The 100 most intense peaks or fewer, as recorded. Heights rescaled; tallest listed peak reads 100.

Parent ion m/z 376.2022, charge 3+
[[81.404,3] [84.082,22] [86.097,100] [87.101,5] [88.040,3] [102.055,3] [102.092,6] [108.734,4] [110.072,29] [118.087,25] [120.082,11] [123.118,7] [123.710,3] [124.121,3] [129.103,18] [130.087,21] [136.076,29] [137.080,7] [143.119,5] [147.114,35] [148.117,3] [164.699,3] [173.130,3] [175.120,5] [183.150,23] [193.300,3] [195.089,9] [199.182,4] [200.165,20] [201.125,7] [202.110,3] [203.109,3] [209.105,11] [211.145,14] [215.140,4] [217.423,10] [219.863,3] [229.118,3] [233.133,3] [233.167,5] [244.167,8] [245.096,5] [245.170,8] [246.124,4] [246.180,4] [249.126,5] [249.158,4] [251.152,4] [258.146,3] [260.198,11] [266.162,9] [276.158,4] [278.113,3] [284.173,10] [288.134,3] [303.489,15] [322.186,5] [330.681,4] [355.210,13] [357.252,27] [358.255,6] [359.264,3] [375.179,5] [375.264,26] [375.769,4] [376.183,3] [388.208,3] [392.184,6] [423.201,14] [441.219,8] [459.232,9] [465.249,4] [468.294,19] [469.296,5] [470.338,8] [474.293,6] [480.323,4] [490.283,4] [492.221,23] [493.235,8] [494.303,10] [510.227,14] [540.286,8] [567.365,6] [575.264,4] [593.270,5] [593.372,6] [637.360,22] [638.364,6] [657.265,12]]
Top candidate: HGLDSM(ox)LPIK (confidence 0.99)
Mods: oxidation on M6
Chemical formula: C49H83N13O15S
Calculated monoisotopic mass: 1125.5852 Da
Precursor mass error: -0.4 ppm
Protein: Dipeptidase B, isoform A (Dip-B, Q9VFQ9)
Protein positions: 467-476
Neutral mass: 1125.585 Da
Order taken from the database: H1-G2, L3-D4
Fragment matches:
- 147.114: y1
- 260.198: y2
- 357.252: y3
- 470.338: y4
- 195.089: b2
- 423.201: b4
- 510.227: b5
- 657.265: b6
- 129.103: y1-18
- 130.087: y1-17
- 492.221: b5-18
- 593.270: b6-64
- 84.082: K-17 immonium
- 86.097: L/I immonium
- 88.040: D immonium
- 110.072: H immonium
- 87.101: L/I immonium M+1
- 148.117: y1 M+1
- 358.255: y3 M+1

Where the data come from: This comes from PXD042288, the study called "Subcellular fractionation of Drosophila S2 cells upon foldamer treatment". The sample was sourced from Drosophila melanogaster. The sample: material: cultured cells; medium: Schneider's Drosophila medium; time: 48 h. For digestion, trypsin was used. The fragmentation method was HCD, and the measurements were made on Q Exactive HF.